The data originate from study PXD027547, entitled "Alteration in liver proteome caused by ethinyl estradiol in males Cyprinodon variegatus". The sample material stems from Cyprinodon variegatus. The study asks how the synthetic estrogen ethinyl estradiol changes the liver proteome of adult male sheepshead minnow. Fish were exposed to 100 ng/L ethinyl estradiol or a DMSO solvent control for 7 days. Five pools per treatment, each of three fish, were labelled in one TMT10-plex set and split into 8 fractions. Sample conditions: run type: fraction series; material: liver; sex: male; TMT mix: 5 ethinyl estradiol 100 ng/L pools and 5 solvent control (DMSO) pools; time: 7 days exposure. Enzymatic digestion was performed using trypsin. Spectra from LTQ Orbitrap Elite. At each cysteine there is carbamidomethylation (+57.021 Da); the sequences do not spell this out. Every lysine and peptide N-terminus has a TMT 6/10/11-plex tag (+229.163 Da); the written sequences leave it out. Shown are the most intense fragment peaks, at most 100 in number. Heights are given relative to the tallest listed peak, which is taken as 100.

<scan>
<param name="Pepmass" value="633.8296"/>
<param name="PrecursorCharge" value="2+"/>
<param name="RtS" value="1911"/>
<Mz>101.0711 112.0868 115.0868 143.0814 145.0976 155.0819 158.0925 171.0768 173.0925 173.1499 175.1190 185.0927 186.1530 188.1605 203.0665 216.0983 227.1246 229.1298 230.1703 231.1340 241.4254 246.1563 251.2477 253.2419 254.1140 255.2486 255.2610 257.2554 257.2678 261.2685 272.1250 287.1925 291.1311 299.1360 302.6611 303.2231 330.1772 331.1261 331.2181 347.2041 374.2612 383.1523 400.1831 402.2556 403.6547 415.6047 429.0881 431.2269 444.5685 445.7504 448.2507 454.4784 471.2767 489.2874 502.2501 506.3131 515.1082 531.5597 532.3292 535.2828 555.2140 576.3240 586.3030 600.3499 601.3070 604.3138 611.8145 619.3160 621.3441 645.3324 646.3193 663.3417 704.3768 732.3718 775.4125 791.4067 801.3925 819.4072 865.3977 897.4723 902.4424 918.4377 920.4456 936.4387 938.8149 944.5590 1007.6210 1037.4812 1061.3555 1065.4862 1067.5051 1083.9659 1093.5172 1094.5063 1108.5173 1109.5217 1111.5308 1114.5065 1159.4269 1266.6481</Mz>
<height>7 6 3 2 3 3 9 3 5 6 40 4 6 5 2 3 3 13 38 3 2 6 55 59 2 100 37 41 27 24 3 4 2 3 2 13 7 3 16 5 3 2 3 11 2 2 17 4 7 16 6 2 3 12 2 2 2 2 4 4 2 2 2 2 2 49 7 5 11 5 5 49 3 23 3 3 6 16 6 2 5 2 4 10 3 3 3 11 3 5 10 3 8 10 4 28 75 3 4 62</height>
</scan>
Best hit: TASDQSTTAR (confidence 99%)
Modifications: only the fixed ones
Chemical formula: C47[13C]4H88N15[15N]O21
Calculated monoisotopic mass: 1265.6414 Da
Backbone bonds with an ion: 9 of 9
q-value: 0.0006
Protein: Eukaryotic translation initiation factor 4E type 2 (A0A3Q2CH01)
Position in protein: 182-191
Protein's organism: Cyprinodon variegatus
Measured neutral mass: 1265.645 Da
What each peak is:
ion	m/z
immonium Q	101.0711
immonium R-17	112.0868
y1-17	158.0925
y1	175.1190
y2-17	229.1298
whole tag	230.1703
y2	246.1563
a1	303.2231
y3-17	330.1772
internal SDQ	331.1261
b1	331.2181
y3	347.2041
a2	374.2612
b2	402.2556
y4-17	431.2269
y4	448.2507
b3-18	471.2767
b3	489.2874
y5	535.2828
b4-18	586.3030
b4	604.3138
y6-18	645.3324
y6-17	646.3193
y6	663.3417
a5	704.3768
b5	732.3718
a6	791.4067
b6-18	801.3925
b6	819.4072
y8	865.3977
b7-18	902.4424
b7	920.4456
y9	936.4387
p	1266.6481